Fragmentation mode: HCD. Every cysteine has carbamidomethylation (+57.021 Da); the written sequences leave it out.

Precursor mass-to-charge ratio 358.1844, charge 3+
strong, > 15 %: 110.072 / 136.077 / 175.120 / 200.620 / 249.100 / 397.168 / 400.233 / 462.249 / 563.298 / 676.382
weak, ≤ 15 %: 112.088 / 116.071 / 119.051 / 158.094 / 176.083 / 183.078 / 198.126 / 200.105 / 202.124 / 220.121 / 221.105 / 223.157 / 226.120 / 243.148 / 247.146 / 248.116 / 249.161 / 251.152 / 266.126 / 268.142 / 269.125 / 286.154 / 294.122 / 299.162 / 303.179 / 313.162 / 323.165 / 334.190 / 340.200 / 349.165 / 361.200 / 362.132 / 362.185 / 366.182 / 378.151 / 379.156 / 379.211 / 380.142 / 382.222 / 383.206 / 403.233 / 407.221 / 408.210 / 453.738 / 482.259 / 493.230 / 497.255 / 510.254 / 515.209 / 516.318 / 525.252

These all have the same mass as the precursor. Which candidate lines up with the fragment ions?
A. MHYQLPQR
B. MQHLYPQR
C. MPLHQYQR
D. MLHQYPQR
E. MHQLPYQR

Choice B (MQHLYPQR).

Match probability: 99%
Marked peaks: 400.233 -> y3+ | 136.077 -> imm Y | 397.168 -> b3+ | 175.120 -> y1+ | 563.298 -> y4+ | 110.072 -> imm H | 676.382 -> y5+ | 200.620 -> y3++ | 303.179 -> y2+ | 383.206 -> y3-NH3+ | 226.120 -> int. PQ | 286.154 -> y2-NH3+ | 407.221 -> y6++ | 251.152 -> int. HL | 510.254 -> b4+ | 379.156 -> b3-H2O+ | 379.211 -> int. QHL | 223.157 -> int. HL-CO | 380.142 -> b3-NH3+ | 382.222 -> y3-H2O+ | 482.259 -> a4+ | 266.126 -> int. QH | 158.094 -> y1-NH3+ | 493.230 -> b4-NH3+ | 112.088 -> imm R-NH3 | 198.126 -> int. PQ-CO